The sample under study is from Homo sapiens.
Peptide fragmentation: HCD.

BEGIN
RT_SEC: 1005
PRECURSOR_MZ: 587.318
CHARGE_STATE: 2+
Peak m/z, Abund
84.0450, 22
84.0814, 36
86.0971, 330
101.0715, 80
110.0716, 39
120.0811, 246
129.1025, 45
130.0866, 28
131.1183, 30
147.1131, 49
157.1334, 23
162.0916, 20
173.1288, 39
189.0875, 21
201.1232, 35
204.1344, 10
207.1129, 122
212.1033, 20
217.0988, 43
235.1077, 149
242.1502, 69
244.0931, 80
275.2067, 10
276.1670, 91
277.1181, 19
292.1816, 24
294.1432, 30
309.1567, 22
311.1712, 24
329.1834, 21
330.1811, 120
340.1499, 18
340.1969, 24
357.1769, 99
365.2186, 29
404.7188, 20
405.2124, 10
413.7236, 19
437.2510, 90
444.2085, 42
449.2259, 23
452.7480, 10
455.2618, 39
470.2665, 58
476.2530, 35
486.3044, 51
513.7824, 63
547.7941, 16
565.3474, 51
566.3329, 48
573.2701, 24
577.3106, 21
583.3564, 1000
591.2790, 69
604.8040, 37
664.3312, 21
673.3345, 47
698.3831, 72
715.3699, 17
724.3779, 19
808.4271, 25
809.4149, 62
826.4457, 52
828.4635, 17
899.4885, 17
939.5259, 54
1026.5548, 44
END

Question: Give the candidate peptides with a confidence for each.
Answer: FSLQDPPNKK
Confidence: 99%
Alternatives: nothing close

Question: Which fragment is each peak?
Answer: y1 +K at 147.1131; y2 +K at 275.2067; y4 +PN at 486.3044; y5 +P at 583.3564; y5^2+ at 292.1816; y6 +D at 698.3831; y7 +Q at 826.4457; y7^2+ at 413.7236; y8 +L at 939.5259; y8^2+ at 470.2665; y9 +S at 1026.5548; y9^2+ at 513.7824; b2 +FS at 235.1077; b4 +LQ at 476.2530; b5 +D at 591.2790; y1-H2O at 129.1025; y1-NH3 at 130.0866; y5-NH3 at 566.3329; y7-H2O at 808.4271; y7-NH3 at 809.4149; y7-H2O^2+ at 404.7188; y7-NH3^2+ at 405.2124; b2-H2O at 217.0988; b3-H2O at 330.1811; b5-H2O at 573.2701; a2 at 207.1129; int SL-CO at 173.1288; int SL at 201.1232; int PN at 212.1033; int LQ at 242.1502; int QD at 244.0931; int PPN at 309.1567; int SLQ-H2O at 311.1712; int SLQ at 329.1834; int PNK at 340.1969; int LQD at 357.1769; int PPNK at 437.2510; int SLQD at 444.2085; Q-NH3 immonium at 84.0450; K-NH3 immonium at 84.0814; L/I immonium at 86.0971; Q immonium at 101.0715; F immonium at 120.0811